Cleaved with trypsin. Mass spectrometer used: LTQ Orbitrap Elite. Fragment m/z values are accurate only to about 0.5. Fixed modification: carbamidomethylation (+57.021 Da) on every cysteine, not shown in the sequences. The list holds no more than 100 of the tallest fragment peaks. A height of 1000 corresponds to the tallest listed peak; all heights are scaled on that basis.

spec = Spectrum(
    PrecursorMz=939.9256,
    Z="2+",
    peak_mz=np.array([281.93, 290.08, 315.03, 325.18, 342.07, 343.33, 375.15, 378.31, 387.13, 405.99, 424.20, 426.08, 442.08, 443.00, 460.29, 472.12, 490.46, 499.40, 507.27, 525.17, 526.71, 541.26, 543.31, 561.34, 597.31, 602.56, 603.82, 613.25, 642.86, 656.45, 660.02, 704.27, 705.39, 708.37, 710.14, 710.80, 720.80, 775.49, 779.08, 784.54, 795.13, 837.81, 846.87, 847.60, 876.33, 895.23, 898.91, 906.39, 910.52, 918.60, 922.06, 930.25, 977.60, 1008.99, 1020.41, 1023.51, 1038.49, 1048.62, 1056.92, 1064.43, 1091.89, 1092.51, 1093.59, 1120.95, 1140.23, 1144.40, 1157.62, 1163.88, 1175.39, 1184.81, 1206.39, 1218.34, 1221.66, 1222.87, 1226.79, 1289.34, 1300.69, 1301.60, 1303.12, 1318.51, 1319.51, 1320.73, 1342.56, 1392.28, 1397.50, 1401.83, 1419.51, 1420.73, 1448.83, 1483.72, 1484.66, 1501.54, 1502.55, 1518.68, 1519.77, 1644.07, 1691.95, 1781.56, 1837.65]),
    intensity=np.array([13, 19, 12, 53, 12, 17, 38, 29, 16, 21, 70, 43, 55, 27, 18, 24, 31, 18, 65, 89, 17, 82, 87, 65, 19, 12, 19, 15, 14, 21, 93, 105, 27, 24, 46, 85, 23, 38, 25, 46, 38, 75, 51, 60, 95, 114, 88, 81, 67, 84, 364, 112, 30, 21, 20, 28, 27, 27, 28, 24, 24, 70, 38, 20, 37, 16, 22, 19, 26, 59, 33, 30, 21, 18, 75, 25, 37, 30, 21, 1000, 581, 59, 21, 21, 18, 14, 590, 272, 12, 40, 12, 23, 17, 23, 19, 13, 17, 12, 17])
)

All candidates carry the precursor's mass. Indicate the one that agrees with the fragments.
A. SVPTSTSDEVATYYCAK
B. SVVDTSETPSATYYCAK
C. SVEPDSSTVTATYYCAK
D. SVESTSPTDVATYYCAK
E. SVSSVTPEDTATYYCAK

Best fit: E

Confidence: 0.99
Fragment annotation:
378.31,y3
541.26,y4
704.27,y5
876.33,y7
977.60,y8
1092.51,y9
1221.66,y10
1318.51,y11
660.02,y11++
1419.51,y12
710.80,y12++
1518.68,y13
846.87,y15++
561.34,b6
1175.39,b12
442.08,b5-H2O
543.31,b6-H2O
1157.62,b12-H2O
1483.72,b14-H2O
705.39,y5 M+1
1093.59,y9 M+1
1319.51,y11 M+1
1484.66,b14-H2O M+1
1519.77,y13 M+1